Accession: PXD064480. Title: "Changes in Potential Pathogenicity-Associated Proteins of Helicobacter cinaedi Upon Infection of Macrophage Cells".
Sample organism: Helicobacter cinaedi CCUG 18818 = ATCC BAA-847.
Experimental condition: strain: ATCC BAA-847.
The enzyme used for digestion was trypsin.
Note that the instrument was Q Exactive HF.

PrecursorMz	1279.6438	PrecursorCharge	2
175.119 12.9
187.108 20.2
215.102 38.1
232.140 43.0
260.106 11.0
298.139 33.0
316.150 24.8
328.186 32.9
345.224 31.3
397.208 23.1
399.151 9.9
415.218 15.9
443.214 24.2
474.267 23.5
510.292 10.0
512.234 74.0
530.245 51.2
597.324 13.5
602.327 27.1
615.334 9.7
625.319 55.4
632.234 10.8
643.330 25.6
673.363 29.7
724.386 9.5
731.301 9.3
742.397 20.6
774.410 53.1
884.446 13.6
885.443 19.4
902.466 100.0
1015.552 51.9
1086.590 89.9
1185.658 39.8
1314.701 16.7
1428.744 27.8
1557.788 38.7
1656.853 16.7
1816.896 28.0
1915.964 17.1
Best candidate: DVIDSIVC(cam)VENEVAIQTAQELGR
P(correct): 99%
Modified residues: carbamidomethylation on C8
Formula: C107H180N30O40S
Calculated mass: 2557.2694 Da
Precursor mass error: +1.4 ppm
Intensity explained: 92%
Cleavages seen: 21 of 22
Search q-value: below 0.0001
Species: Helicobacter cinaedi
Precursor neutral mass: 2557.273 Da
Residues the ladder does not order: D1-V2
Peak assignments: 175.119 [y1]; 232.140 [y2]; 345.224 [y3]; 474.267 [y4]; 602.327 [y5]; 673.363 [y6]; 774.410 [y7]; 902.466 [y8]; 1015.552 [y9]; 1086.590 [y10]; 1185.658 [y11]; 1314.701 [y12]; 1428.744 [y13]; 1557.788 [y14]; 1656.853 [y15]; 1816.896 [y16]; 1915.964 [y17]; 215.102 [b2]; 328.186 [b3]; 443.214 [b4]; 530.245 [b5]; 643.330 [b6]; 742.397 [b7]; 885.443 [y8-NH3]; 512.234 [b5-H2O]; 625.319 [b6-H2O]; 724.386 [b7-H2O]; 187.108 [a2]; 415.218 [a4]; 615.334 [a6]; 260.106 [int(VC(cam))]; 298.139 [int(IDS-H2O)]; 316.150 [int(IDS)]